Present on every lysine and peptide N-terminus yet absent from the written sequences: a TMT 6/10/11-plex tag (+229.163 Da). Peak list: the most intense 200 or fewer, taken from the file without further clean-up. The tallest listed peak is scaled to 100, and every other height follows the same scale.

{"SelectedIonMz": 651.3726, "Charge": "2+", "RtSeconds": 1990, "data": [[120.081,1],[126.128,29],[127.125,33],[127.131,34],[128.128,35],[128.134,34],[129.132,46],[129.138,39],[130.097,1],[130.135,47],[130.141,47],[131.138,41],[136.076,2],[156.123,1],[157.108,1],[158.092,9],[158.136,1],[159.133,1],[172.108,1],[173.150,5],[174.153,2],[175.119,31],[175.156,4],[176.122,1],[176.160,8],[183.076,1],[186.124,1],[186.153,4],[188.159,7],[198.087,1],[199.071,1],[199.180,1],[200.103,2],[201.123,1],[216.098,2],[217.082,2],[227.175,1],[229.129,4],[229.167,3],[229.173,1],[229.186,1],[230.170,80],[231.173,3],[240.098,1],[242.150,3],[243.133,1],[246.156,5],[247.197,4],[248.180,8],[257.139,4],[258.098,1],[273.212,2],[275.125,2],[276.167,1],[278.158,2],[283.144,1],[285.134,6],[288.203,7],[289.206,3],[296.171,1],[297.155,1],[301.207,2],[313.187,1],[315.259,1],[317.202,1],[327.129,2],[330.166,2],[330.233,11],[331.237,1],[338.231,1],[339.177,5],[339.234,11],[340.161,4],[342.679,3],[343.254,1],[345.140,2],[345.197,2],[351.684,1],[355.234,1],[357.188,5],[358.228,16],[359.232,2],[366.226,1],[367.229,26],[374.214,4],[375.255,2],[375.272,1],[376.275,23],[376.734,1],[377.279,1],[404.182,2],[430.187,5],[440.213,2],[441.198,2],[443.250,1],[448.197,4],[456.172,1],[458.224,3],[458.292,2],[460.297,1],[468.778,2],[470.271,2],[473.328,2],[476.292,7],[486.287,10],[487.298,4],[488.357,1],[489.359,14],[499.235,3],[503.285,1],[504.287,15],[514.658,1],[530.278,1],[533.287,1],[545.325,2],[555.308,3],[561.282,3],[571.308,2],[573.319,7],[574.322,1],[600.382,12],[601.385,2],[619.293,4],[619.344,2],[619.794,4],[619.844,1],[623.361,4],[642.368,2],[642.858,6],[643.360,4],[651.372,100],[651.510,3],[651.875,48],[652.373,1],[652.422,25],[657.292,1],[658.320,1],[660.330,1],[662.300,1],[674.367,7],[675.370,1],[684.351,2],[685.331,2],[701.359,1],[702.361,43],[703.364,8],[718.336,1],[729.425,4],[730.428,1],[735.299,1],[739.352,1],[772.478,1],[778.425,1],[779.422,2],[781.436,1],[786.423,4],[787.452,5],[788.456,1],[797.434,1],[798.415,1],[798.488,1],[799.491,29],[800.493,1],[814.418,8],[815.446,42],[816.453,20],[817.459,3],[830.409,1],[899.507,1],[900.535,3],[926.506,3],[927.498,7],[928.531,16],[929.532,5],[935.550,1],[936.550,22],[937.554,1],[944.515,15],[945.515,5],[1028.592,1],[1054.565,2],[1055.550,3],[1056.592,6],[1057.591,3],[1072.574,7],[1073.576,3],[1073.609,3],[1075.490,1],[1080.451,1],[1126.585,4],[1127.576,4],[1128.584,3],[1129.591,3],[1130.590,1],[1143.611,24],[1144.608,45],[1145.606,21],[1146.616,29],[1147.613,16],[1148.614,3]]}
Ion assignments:
y1 +R 175.119
y2 +A 246.156
y3 +Q 374.214
y4 +I 487.298
y5 +L 600.382
y6 +E 729.425
y8 +QS 944.515
b1 +Q 358.228
b2 +Q 486.287
b3 +S 573.319
b4 +E 702.361
b5 +L 815.446
b6 +I 928.531
b7 +Q 1056.592
y1-H2O 157.108
y1-NH3 158.092
y2-NH3 229.129
y3-NH3 357.188
y4-NH3 470.271
y8-H2O 926.506
b3-H2O 555.308
b4-H2O 684.351
b4-NH3 685.331
b5-H2O 797.434
b5-NH3 798.415
a1 330.233
a2 458.292
a3 545.325
a4 674.367
a5 787.452
a6 900.535
a7 1028.592
precursor-H2O^2+ 642.368
precursor-NH3^2+ 642.858
precursor^2+ 651.372
int IQA 313.187
int QSE-H2O 327.129
int SEL 330.166
int QSE 345.140
int LIQ 355.234
int SELI 443.250
int QSEL 458.224
tag ion 230.170
tag reporter 126.128
tag reporter 127.125
tag reporter 127.131
tag reporter 128.128
tag reporter 128.134
tag reporter 129.132
tag reporter 129.138
tag reporter 130.135
tag reporter 130.141
tag reporter 131.138
y1 M+1 176.122
tag ion M+1 231.173
a1 M+1 331.237
b1 M+1 359.232
b3 M+1 574.322
y5 M+1 601.385
precursor-NH3^2+ M+1 643.360
precursor^2+ M+1 651.875
precursor^2+ M+2 652.373
a4 M+1 675.370
b4 M+1 703.364
y6 M+1 730.428
a5 M+1 788.456
b5 M+1 816.453
b5 M+2 817.459
b6 M+1 929.532
y8 M+1 945.515
b7 M+1 1057.591
Leading candidate: QQSELIQAR [0.99]
Calculated mass: 1300.7302 Da
Explained intensity: 63%
Bonds covered: 8 of 8
Protein match: LD23155p (Rbpn-5, Q9W2M0)
Organism: Drosophila melanogaster
Order taken from the database: none

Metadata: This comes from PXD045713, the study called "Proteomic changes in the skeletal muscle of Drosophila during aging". Source organism: Drosophila melanogaster. Conditions of this sample: run type: fraction series; strain: w1118; material: thorax (skeletal muscle), male; mixed conditions: age 1 week and 8 weeks; fraction: 7. Digest: trypsin. Mass spectrometer: Orbitrap Fusion. Fragmentation method: HCD.